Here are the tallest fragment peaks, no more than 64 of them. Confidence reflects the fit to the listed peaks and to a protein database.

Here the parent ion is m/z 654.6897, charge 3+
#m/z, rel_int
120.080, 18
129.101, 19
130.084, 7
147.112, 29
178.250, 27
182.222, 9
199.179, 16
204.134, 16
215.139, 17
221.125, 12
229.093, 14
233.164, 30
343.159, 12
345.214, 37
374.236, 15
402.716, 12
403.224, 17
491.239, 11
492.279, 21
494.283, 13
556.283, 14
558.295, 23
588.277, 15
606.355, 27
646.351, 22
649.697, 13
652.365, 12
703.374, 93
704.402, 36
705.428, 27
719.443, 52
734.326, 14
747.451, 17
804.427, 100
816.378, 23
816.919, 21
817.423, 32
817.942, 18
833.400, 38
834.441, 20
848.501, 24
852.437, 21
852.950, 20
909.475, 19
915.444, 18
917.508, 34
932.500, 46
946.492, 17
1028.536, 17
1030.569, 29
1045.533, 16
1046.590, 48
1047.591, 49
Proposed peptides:
1. FTLEDQVVLITGGSQGLGK (prob. 99%)
PTMs: none
Formula: C87H144N22O29
Monoisotopic mass: 1961.0470 Da
Precursor error: +0.2 ppm
Explained intensity: 44%
Bonds covered: 10 of 18
Measured neutral mass: 1961.047 Da
Residues the ladder does not order: F1-Q6, G13-Q15, G16-L17
Fragment assignments: 804.43: y9, 703.37: y8, 833.40: b7, 917.51: y10, 147.11: y1, 1030.57: y11, 606.36: y13-NH3^2, 816.38: b7-NH3, 646.35: y7, 129.10: y1-H2O, 120.08: immonium F, 915.44: b8-NH3, 215.14: int. TL, 1028.54: b9-NH3, 204.13: y2, 588.28: b5-H2O, 374.24: y4, 734.33: b6, 343.16: int. DQV, 402.72: y9^2, 221.13: a2, 130.08: y1-NH3

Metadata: Sample details: organism: Saccharomyces cerevisiae. Enzyme used for proteolysis: trypsin. The data were collected using HCD fragmentation.